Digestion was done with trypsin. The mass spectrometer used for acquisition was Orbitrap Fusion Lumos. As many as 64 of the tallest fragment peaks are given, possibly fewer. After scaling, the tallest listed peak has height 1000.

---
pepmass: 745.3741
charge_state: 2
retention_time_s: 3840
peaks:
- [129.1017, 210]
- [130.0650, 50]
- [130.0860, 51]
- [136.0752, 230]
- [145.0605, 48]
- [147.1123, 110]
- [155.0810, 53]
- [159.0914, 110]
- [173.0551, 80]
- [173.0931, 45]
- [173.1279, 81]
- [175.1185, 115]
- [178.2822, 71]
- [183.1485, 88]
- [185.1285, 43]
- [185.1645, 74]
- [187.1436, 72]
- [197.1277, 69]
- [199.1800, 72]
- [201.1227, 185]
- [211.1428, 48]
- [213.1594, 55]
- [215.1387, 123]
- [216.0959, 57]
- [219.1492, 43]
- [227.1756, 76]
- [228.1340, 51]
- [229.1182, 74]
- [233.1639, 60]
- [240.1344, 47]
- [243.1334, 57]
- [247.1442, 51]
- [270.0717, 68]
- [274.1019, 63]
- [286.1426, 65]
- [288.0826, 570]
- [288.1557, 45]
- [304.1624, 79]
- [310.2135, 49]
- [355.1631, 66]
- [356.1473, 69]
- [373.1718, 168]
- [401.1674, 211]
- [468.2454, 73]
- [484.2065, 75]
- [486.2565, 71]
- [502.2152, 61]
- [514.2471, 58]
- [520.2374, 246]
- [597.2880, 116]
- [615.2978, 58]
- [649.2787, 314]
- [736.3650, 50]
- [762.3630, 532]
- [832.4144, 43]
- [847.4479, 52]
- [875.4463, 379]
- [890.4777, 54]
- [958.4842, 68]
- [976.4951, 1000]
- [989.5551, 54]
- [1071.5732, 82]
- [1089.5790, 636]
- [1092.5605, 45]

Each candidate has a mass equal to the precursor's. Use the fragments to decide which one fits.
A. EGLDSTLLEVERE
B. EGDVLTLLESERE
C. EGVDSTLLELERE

B, EGDVLTLLESERE. b and y ions matched in the spectrum: 3 for A, 10 for B and 4 for C.

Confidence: almost certain, 99%
Fragment ions: [(145.0605, "internal GD-CO"), (173.0551, "internal GD"), (185.1645, "internal VL-CO"), (187.1436, "internal LT-CO"), (197.1277, "internal LT-H2O"), (199.1800, "internal LL-CO"), (213.1594, "internal VL"), (215.1387, "internal LT"), (227.1756, "internal LL"), (243.1334, "internal LE"), (274.1019, "a3"), (304.1624, "y2"), (373.1718, "y6-NH3^2+"), (401.1674, "b4"), (486.2565, "a5"), (514.2471, "b5"), (520.2374, "y4"), (597.2880, "b6-H2O"), (615.2978, "b6"), (649.2787, "y5"), (736.3650, "precursor-H2O^2+"), (762.3630, "y6"), (875.4463, "y7"), (958.4842, "y8-H2O"), (976.4951, "y8"), (1071.5732, "y9-H2O"), (1089.5790, "y9")]